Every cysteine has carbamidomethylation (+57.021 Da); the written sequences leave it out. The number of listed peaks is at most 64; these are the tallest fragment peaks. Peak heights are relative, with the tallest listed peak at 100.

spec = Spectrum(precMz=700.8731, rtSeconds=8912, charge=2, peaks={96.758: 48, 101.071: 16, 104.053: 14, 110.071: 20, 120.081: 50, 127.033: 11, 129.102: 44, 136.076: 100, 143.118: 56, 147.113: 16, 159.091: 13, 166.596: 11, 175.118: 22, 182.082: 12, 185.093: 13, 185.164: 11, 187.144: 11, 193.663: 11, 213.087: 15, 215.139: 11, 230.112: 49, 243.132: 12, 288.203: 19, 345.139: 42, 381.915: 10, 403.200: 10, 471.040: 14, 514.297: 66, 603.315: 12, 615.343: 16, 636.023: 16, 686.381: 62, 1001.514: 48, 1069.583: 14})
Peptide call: AVTQDSIATPELR, 99%
Precursor error: +0.7 ppm; Cleavages seen: 6 of 12; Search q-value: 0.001; From protein: PDZ domain-containing protein (TRIADDRAFT_55445, B3RUX2); Residues: 813-825; Order taken from the database: A1-Q4, D5-I7, P10-E11
Matched peaks: 101.071 [imm Q], 143.118 [a(2)], 175.118 [y(1)], 288.203 [y(2)], 345.139 [int TQD], 514.297 [y(4)], 615.343 [y(5)], 686.381 [y(6)], 1001.514 [y(9)]

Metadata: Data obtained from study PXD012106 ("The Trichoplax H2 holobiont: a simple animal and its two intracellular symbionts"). Biological source: Trichoplax sp. H2. Recorded for this sample: material: whole animals. Digested with trypsin. Instrument: Q Exactive (fragmentation by HCD).